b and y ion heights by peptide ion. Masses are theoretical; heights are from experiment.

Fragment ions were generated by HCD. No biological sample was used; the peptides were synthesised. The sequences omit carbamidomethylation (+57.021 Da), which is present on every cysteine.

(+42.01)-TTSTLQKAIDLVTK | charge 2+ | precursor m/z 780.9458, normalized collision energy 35
147.113 ... 310 [y1]
245.113 ... 30 [b2]
248.160 ... 999 [y2]
332.145 ... 60 [b3]
347.229 ... 180 [y3]
401.719 ... 40 [b7++]
433.193 ... 130 [b4]
437.237 ... 30 [b8++]
460.313 ... 290 [y4]
546.277 ... 100 [b5]
564.853 ... 40 [y10++]
575.340 ... 140 [y5]
615.377 ... 50 [y11++]
658.893 ... 50 [y12++]
688.424 ... 140 [y6]
709.417 ... 80 [y13++]
759.461 ... 300 [y7]
873.468 ... 210 [b8]
887.556 ... 320 [y8]
986.552 ... 120 [b9]
1015.615 ... 190 [y9]
1101.579 ... 400 [b10]
1128.699 ... 140 [y10]
1214.663 ... 60 [b11]
1229.746 ... 70 [y11]
1316.778 ... 80 [y12]

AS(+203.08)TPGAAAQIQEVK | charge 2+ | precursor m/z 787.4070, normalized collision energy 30
147.113 ... 50 [y1]
246.181 ... 70 [y2]
375.224 ... 20 [y3]
503.282 ... 120 [y4]
556.309 ... 999 [y11++]
616.366 ... 150 [y5]
744.425 ... 130 [y6]
815.462 ... 190 [y7]
886.499 ... 240 [y8]
957.536 ... 110 [y9]
1014.558 ... 150 [y10]
1111.611 ... 420 [y11]

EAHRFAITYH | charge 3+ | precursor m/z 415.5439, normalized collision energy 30
156.077 ... 999 [y1]
201.087 ... 20 [b2]
319.140 ... 190 [y2]
338.146 ... 10 [b3]
356.680 ... 50 [b6++]
413.222 ... 10 [b7++]
420.188 ... 200 [y3]
454.243 ... 140 [y7++]
494.247 ... 20 [b4]
522.772 ... 180 [y8++]
533.272 ... 100 [y4]
558.291 ... 70 [y9++]
604.309 ... 70 [y5]
712.353 ... 30 [b6]
751.377 ... 20 [y6]

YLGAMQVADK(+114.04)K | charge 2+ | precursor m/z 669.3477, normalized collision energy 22
147.113 ... 240 [y1]
277.155 ... 390 [b2]
334.176 ... 240 [b3]
389.251 ... 310 [y2]
405.213 ... 220 [b4]
504.278 ... 150 [y3]
531.274 ... 739 [y9++]
536.254 ... 190 [b5]
575.315 ... 410 [y4]
587.816 ... 150 [y10++]
664.312 ... 110 [b6]
674.383 ... 290 [y5]
763.381 ... 160 [b7]
802.442 ... 390 [y6]
933.482 ... 480 [y7]
949.445 ... 150 [b9]
1004.519 ... 140 [y8]
1061.541 ... 999 [y9]
1191.583 ... 150 [b10]

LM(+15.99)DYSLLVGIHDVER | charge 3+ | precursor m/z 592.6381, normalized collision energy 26
175.119 ... 40 [y1]
261.127 ... 220 [b2]
304.162 ... 20 [y2]
328.162 ... 100 [y5++]
376.154 ... 140 [b3]
384.704 ... 30 [y6++]
403.230 ... 50 [y3]
413.214 ... 140 [y7++]
462.749 ... 130 [y8++]
518.257 ... 100 [y4]
519.291 ... 150 [y9++]
539.217 ... 30 [b4]
575.833 ... 140 [y10++]
619.349 ... 320 [y11++]
626.249 ... 20 [b5]
655.316 ... 250 [y5]
700.880 ... 220 [y12++]
739.333 ... 60 [b6]
758.394 ... 999 [y13++]
768.400 ... 70 [y6]
825.421 ... 450 [y7]
831.911 ... 240 [y14++]
852.417 ... 40 [b7]
924.490 ... 210 [y8]
1008.507 ... 20 [b9]
1037.574 ... 90 [y9]
1150.658 ... 20 [y10]
1237.690 ... 20 [y11]

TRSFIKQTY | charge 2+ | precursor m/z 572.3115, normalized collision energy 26
182.081 ... 160 [y1]
258.156 ... 60 [b2]
283.129 ... 549 [y2]
411.187 ... 190 [y3]
431.251 ... 400 [b7++]
481.775 ... 999 [b8++]
492.257 ... 80 [b4]
539.282 ... 240 [y4]
605.341 ... 639 [b5]
652.366 ... 30 [y5]
733.436 ... 939 [b6]
799.435 ... 20 [y6]
861.494 ... 589 [b7]
886.467 ... 40 [y7]

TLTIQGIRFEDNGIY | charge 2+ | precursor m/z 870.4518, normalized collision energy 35
182.081 ... 270 [y1]
215.139 ... 999 [b2]
295.165 ... 100 [y2]
316.187 ... 619 [b3]
429.271 ... 40 [b4]
557.329 ... 30 [b5]
614.351 ... 30 [b6]
723.373 ... 40 [b13++]
883.536 ... 140 [b8]
1013.469 ... 150 [y8]
1030.604 ... 40 [b9]
1126.553 ... 40 [y9]
1159.647 ... 110 [b10]
1183.574 ... 370 [y10]
1274.674 ... 230 [b11]
1311.633 ... 310 [y11]
1388.717 ... 90 [b12]
1424.717 ... 140 [y12]
1445.738 ... 599 [b13]
1525.765 ... 190 [y13]
1558.822 ... 20 [b14]

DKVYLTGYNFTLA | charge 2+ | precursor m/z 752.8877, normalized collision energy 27
203.139 ... 999 [y2]
244.129 ... 240 [b2]
304.187 ... 170 [y3]
343.198 ... 250 [b3]
451.255 ... 70 [y4]
506.261 ... 300 [b4]
527.764 ... 90 [b9++]
601.298 ... 270 [b10++]
619.345 ... 539 [b5]
651.822 ... 390 [b11++]
708.364 ... 110 [b12++]
720.393 ... 360 [b6]
728.361 ... 10 [y6]
777.414 ... 90 [b7]
785.383 ... 30 [y7]
886.430 ... 100 [y8]
940.477 ... 240 [b8]
999.515 ... 60 [y9]
1054.520 ... 350 [b9]
1162.578 ... 20 [y10]
1201.589 ... 270 [b10]
1302.636 ... 490 [b11]

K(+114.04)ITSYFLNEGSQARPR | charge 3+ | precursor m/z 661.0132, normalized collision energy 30
356.229 ... 60 [b2]
386.215 ... 30 [y7++]
457.277 ... 30 [b3]
507.757 ... 10 [y9++]
564.299 ... 20 [y10++]
637.834 ... 50 [y11++]
719.365 ... 60 [y12++]
762.881 ... 170 [y13++]
813.405 ... 999 [y14++]
869.947 ... 140 [y15++]